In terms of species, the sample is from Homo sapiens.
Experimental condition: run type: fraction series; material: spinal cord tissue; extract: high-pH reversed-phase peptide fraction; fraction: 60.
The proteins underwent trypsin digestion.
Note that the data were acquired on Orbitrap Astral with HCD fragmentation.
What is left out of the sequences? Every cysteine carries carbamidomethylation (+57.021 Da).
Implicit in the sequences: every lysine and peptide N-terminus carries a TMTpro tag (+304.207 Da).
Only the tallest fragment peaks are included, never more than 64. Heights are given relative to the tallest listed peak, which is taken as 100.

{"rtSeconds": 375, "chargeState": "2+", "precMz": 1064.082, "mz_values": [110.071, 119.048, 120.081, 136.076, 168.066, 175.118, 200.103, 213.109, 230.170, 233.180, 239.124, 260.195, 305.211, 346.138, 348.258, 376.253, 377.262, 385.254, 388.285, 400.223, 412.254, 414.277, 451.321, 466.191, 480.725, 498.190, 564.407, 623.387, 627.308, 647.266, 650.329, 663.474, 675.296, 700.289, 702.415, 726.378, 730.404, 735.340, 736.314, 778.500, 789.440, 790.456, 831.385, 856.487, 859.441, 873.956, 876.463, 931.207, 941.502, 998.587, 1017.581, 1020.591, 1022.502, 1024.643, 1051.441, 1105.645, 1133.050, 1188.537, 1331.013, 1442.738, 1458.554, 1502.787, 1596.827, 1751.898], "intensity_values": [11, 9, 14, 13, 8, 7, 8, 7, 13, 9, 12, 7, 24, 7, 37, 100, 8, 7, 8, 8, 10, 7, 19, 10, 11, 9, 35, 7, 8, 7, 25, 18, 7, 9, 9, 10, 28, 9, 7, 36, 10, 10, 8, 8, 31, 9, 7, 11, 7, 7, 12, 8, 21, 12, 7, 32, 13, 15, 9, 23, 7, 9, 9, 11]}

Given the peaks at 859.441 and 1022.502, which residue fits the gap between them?
Difference 163.061, in line with tyrosine (Y) (residue mass 163.063).

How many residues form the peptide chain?
14 amino acid residues.

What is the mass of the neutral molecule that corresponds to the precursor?
2126.149 Da = 2 × (m/z − 1.00728).

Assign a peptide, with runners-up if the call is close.
APGAEEYAQQDVLK (prob. 0.99)

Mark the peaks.
b1 = 376.253 | a1 = 348.258 | y4 = 778.500 | y2 = 564.407 | y7 = 1105.645 | b6 = 859.441 | b5 = 730.404 | b7 = 1022.502 | y1 = 451.321 | y3 = 663.474 | immonium Y = 136.076 | y6-NH3 = 1017.581 | y13 = 1751.898 | a5 = 702.415 | internal AQ = 200.103 | internal PGAEEY = 647.266 | y13 2+ = 876.463

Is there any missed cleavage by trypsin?
It has none.

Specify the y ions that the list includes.
y1, y2, y3, y4, y7 and y13.

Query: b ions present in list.
b1, b5, b6 and b7.

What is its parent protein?
2',3'-cyclic-nucleotide 3'-phosphodiesterase (CNP, P09543), residues 262 to 275.